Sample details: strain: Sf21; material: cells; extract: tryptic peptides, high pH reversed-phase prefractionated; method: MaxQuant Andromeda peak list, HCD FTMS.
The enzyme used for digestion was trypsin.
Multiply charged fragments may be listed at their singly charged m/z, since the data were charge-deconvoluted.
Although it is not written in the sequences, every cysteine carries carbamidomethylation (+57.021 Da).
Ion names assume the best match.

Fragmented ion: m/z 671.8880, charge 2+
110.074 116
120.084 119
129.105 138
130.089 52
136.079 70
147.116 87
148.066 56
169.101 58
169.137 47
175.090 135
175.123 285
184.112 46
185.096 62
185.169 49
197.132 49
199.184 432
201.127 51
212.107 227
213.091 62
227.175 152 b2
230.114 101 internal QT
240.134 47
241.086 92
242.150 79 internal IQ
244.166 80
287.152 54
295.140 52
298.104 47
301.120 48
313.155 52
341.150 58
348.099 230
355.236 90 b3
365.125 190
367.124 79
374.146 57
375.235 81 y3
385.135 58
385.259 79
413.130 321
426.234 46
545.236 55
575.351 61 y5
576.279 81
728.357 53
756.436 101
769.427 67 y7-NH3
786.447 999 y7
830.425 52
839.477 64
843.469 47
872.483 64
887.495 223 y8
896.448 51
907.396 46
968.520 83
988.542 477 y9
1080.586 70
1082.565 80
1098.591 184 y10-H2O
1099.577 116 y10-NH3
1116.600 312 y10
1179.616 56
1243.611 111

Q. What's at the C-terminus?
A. It is arginine (R).

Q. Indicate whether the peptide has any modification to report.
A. No, there is none to report.

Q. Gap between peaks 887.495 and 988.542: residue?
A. They sit 101.047 apart, and that matches threonine (T) (residue mass 101.048).

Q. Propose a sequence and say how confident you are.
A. {"IIQTTPNSITVR": "99%"}

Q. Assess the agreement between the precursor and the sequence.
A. We calculate m/z 671.8881, so the error is -0.1 ppm.

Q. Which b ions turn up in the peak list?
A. b2 and b3.

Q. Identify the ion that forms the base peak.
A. m/z 786.447 is y7: the last 7 residues (PNSITVR), charge 1+.

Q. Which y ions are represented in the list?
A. y3, y5, y7, y8, y9 and y10.